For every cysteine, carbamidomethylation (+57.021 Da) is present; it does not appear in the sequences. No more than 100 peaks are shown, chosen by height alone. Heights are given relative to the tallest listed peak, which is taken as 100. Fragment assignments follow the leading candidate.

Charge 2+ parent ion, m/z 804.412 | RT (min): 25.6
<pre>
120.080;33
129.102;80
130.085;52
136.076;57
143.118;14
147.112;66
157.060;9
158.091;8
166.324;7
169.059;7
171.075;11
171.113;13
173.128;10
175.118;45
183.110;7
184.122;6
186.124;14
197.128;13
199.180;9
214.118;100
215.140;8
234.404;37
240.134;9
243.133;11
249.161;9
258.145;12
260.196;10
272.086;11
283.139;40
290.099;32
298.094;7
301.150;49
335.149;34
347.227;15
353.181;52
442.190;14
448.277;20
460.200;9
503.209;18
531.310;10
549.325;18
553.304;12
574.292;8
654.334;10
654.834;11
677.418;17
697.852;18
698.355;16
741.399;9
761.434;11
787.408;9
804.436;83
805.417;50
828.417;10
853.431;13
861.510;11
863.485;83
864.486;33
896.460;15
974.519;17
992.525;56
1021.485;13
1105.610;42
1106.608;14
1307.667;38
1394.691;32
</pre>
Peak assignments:
147.112  y1+
260.196  y2+
347.227  y3+
448.277  y4+
549.325  y5+
677.418  y6+
863.485  y8+
992.525  y9+
1105.610  y10+
553.304  y10++
1307.667  y12+
654.334  y12++
1394.691  y13+
697.852  y13++
214.118  b2+
301.150  b3+
503.209  b5+
129.102  y1-H2O+
130.085  y1-NH3+
531.310  y5-H2O+
974.519  y9-H2O+
283.139  b3-H2O+
186.124  a2+
215.140  int(LE-CO)
240.134  int(EK-H2O)
243.133  int(LE)
258.145  int(EK)
272.086  int(SSD-H2O)
290.099  int(SSD)
654.834  y12++ iso1
698.355  y13++ iso1
864.486  y8+ iso1
1106.608  y10+ iso1
Matches:
1. (carb)-GLSSDLEGEKTTSLK | firm, 99%
Mods: carbamylation on the N-terminus
Chemical formula: C66H114N18O28
Theoretical neutral mass: 1606.8050 Da
Bond coverage: 11 of 14
Protein: A-kinase anchor protein 12 (AKAP12, Q02952)
Position in protein: 1495-1509
Residues whose order the peaks leave open: G1-L2, S4-D5, G8-E9

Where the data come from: Source organism: Homo sapiens. The sample: material: lung tissue; clinical group: adjacent non-tumor lung; method: label-free LC-MS/MS, Q Exactive, basic reversed-phase fractionation; fraction: bRPLC fraction 01. Peptides were produced with trypsin as the protease. These are HCD spectra.